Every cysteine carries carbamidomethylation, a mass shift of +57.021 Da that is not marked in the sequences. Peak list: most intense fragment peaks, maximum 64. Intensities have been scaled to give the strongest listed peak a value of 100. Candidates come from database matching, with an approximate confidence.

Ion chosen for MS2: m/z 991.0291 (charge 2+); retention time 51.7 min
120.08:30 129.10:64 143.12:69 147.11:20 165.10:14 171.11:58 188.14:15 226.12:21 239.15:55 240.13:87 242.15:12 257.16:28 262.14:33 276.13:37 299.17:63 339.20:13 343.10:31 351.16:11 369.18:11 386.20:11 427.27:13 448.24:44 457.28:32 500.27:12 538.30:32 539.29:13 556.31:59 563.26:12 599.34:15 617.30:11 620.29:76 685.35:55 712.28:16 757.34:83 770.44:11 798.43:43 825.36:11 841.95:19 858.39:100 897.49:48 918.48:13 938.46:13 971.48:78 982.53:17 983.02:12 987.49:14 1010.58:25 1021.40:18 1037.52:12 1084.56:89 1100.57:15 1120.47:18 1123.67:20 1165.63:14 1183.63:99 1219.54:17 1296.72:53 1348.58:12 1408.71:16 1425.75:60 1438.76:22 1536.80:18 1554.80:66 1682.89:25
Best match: GLQKEEIVLLTHGDSVDK [0.99]
PTMs: none; Calculated mass: 1980.0528 Da; Share of listed intensity explained: 69%; Bonds covered: 15 of 17; Taxon: Mus musculus; Residues whose order the peaks leave open: G1-L2, S15-V16
Fragment matches: y1-H2O at 129.10; a2 at 143.12; y1 at 147.11; b2 at 171.11; int. LQ at 242.15; int. QK at 257.16; y2 at 262.14; b3 at 299.17; int. QKE at 386.20; b4 at 427.27; y4 at 448.24; int. KEEI at 500.27; b5-H2O at 538.30; b5 at 556.31; y5 at 563.26; y6 at 620.29; b6 at 685.35; y7 at 757.34; a7 at 770.44; b7 at 798.43; y15++ at 841.95; y8 at 858.39; y9 at 971.48; b9 at 1010.58; y10 at 1084.56; b10 at 1123.67; y11-H2O at 1165.63; y11 at 1183.63; y12 at 1296.72; y13 at 1425.75; y14-H2O at 1536.80; y14 at 1554.80; y15 at 1682.89

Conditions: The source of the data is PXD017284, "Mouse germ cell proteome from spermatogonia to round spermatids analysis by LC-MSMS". Biological source: Mus musculus. Digestion was done with trypsin. Acquisition: HCD on Q Exactive HF.